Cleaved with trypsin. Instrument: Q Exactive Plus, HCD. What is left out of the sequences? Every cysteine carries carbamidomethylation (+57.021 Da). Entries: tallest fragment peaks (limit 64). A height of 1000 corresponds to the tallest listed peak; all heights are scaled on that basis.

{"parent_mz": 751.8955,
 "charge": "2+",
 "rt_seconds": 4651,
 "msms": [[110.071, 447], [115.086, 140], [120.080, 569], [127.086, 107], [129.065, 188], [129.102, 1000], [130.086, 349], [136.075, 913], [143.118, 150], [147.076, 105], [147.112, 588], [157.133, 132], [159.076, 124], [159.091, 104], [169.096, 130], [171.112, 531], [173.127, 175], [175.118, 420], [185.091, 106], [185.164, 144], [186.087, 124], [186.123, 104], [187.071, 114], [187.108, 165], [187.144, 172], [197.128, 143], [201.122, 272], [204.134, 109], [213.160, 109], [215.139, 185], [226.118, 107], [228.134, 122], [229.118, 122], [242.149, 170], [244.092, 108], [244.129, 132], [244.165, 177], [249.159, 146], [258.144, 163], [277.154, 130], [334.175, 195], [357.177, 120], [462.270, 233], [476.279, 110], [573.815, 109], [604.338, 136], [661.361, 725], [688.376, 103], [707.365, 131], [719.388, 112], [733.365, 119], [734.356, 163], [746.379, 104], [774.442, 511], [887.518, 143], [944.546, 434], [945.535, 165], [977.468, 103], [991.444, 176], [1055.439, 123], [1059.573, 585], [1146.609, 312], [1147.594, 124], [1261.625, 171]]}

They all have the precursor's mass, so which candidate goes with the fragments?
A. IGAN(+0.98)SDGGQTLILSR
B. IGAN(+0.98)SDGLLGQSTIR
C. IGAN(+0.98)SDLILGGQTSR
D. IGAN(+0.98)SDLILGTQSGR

Candidate B, IGAN(+0.98)SDGLLGQSTIR. In terms of matched b and y ions, the counts are 10 for A, 14 for B, 9 for C and 9 for D.

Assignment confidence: 99%
Explained peaks: a2+ (143.118) | b2+ (171.112) | y1+ (175.118) | b3+ (242.149) | GAN(+0.98) internal (244.092) | b4+ (357.177) | y4+ (476.279) | y11++ (573.815) | y5+ (604.338) | y6+ (661.361) | y7+ (774.442) | y8+ (887.518) | y9+ (944.546) | y10+ (1059.573) | y11+ (1146.609) | y12+ (1261.625)